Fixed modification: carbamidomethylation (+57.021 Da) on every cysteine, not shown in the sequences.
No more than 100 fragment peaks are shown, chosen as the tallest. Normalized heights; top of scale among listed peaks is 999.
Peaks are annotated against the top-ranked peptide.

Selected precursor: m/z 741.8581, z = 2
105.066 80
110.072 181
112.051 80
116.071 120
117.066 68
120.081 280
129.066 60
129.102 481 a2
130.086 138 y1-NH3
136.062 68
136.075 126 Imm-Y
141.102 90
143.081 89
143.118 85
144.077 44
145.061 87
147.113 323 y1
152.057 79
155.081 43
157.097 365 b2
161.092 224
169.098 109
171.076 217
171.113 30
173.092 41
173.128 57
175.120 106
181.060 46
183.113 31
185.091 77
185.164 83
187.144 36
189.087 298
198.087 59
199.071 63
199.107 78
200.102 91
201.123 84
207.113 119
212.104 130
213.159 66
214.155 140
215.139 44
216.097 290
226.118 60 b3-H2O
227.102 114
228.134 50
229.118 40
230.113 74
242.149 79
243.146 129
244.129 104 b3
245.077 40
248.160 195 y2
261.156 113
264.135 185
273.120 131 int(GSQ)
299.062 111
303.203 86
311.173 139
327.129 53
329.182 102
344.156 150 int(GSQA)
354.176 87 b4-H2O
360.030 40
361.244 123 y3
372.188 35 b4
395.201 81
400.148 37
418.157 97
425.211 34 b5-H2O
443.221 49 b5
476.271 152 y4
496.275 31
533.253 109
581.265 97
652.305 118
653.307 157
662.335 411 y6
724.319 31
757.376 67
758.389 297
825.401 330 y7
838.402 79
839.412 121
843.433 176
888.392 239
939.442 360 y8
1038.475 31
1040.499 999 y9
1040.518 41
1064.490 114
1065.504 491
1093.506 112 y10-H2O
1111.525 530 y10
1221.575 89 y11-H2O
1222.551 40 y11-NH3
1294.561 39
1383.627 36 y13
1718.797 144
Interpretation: VGSQATNYGEDLTK
ID confidence: firm
Modified residues: none; Precursor error: +1.2 ppm; Explained intensity: 41%; Cleavages seen: 12 of 13; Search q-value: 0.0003; Source protein: Reticulocalbin-1 (Rcn1, Q05186); Protein positions: 307-320; Species: Mus musculus; Termini: one end was not made by the enzyme; Residues the ladder does not order: G9-E10

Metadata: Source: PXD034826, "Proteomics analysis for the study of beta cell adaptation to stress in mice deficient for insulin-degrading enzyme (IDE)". The specimen is from Mus musculus. Conditions of this sample: strain: NOD; material: pancreatic islets. Protein digestion was performed with trypsin. Mass spectrometer: timsTOF. Note that fragments of known charge are reported as if singly charged.